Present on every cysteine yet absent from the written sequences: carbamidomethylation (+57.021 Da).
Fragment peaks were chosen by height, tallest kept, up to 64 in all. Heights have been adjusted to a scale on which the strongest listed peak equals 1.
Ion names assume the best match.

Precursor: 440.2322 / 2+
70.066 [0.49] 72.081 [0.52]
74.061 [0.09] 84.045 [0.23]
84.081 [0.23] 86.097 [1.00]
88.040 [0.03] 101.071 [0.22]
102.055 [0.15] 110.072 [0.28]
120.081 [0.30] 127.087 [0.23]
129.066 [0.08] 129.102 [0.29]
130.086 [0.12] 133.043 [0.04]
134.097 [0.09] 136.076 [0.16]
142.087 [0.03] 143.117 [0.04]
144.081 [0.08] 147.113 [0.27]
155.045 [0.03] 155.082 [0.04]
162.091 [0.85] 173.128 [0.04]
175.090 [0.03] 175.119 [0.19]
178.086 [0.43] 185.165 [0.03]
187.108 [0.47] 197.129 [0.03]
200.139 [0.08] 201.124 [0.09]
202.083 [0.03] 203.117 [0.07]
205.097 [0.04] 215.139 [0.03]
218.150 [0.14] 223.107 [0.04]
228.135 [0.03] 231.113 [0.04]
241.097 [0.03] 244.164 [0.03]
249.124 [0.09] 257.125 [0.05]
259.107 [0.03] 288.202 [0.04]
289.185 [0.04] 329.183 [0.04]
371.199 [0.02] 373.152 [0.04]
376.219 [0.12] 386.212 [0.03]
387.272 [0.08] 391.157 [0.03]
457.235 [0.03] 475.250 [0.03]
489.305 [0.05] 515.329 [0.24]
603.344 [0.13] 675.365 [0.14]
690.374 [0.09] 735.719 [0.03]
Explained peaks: immonium K-NH3 (84.081); immonium L/I (86.097); immonium F (120.081); y1-H2O (129.102); y1-NH3 (130.086); y1 (147.113); a1 (162.091); y2-H2O (200.139); y2-NH3 (201.124); y2 (218.150); a2 (249.124); b2-H2O (259.107); y3 (289.185); b3-H2O (373.152); y4 (376.219); b3 (391.157); y5 (489.305); y6 (603.344); y7 (690.374)
Possible peptides:
#1 [Acetyl]-FSNISAAK, 0.99
PTMs: acetylation on the N-terminus | Error: +0.1 ppm | Share of listed intensity explained: 44% | Cleavages seen: 7 of 7

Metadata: The sample was taken from Homo sapiens. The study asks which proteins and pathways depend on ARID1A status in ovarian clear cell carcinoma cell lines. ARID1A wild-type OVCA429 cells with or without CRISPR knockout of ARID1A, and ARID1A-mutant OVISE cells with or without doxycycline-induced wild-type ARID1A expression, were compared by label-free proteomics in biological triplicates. Fragmentation was done with HCD.